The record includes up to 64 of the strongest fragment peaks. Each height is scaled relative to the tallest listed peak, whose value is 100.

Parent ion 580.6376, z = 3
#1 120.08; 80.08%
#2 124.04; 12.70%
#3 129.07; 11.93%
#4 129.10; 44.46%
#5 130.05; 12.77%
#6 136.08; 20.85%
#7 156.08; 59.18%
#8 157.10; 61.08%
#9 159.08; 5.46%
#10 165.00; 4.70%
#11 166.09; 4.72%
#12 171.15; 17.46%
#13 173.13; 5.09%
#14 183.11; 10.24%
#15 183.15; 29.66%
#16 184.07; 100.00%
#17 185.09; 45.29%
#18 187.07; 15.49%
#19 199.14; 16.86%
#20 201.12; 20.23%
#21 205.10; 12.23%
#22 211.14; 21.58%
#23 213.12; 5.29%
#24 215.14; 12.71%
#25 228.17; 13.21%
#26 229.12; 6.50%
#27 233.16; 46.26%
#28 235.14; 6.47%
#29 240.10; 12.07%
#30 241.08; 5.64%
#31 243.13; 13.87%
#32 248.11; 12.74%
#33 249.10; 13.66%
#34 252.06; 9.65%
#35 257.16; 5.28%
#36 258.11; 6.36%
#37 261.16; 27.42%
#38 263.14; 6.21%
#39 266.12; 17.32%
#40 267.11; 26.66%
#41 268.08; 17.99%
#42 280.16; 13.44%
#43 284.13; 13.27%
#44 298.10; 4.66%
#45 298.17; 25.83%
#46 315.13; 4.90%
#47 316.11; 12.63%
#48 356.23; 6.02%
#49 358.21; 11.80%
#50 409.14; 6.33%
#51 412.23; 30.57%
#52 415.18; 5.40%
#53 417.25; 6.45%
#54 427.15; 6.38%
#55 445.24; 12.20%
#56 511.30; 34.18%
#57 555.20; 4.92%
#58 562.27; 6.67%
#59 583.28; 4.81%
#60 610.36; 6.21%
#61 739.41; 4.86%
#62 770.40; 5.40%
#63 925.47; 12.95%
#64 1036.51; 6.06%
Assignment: SPLFLEQGEEVVKQH - 0.99
PTMs: none | Molecular formula: C78H122N20O25 | Precursor mass error: +1.1 ppm | Explained intensity: 45% | Observed mass: 1738.891 Da
Identified fragments:
#1 120.08; 80.08% (immonium F)
#2 124.04; 12.70% (?)
#3 129.07; 11.93% (?)
#4 129.10; 44.46% (?)
#5 130.05; 12.77% (?)
#6 136.08; 20.85% (?)
#7 156.08; 59.18% (y1)
#8 157.10; 61.08% (a2)
#9 159.08; 5.46% (?)
#10 165.00; 4.70% (?)
#11 166.09; 4.72% (?)
#12 171.15; 17.46% (?)
#13 173.13; 5.09% (?)
#14 183.11; 10.24% (?)
#15 183.15; 29.66% (?)
#16 184.07; 100.00% (?)
#17 185.09; 45.29% (b2)
#18 187.07; 15.49% (?)
#19 199.14; 16.86% (?)
#20 201.12; 20.23% (?)
#21 205.10; 12.23% (?)
#22 211.14; 21.58% (?)
#23 213.12; 5.29% (?)
#24 215.14; 12.71% (?)
#25 228.17; 13.21% (?)
#26 229.12; 6.50% (?)
#27 233.16; 46.26% (?)
#28 235.14; 6.47% (?)
#29 240.10; 12.07% (?)
#30 241.08; 5.64% (?)
#31 243.13; 13.87% (?)
#32 248.11; 12.74% (?)
#33 249.10; 13.66% (?)
#34 252.06; 9.65% (?)
#35 257.16; 5.28% (?)
#36 258.11; 6.36% (?)
#37 261.16; 27.42% (?)
#38 263.14; 6.21% (?)
#39 266.12; 17.32% (y2-H2O)
#40 267.11; 26.66% (y2-NH3)
#41 268.08; 17.99% (?)
#42 280.16; 13.44% (b3-H2O)
#43 284.13; 13.27% (y2)
#44 298.10; 4.66% (int. GEE-H2O)
#45 298.17; 25.83% (b3)
#46 315.13; 4.90% (int. EQG)
#47 316.11; 12.63% (int. GEE)
#48 356.23; 6.02% (int. VKQ)
#49 358.21; 11.80% (int. PLF)
#50 409.14; 6.33% (?)
#51 412.23; 30.57% (y3)
#52 415.18; 5.40% (int. GEEV)
#53 417.25; 6.45% (a4)
#54 427.15; 6.38% (?)
#55 445.24; 12.20% (b4)
#56 511.30; 34.18% (y4)
#57 555.20; 4.92% (?)
#58 562.27; 6.67% (?)
#59 583.28; 4.81% (?)
#60 610.36; 6.21% (y5)
#61 739.41; 4.86% (y6)
#62 770.40; 5.40% (?)
#63 925.47; 12.95% (y8)
#64 1036.51; 6.06% (y9-NH3)

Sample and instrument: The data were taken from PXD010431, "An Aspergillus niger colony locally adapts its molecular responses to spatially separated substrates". The sample is from Aspergillus niger. Sample details: extract: tryptic peptides. enzyme=trypsin. The instrument used was Q Exactive.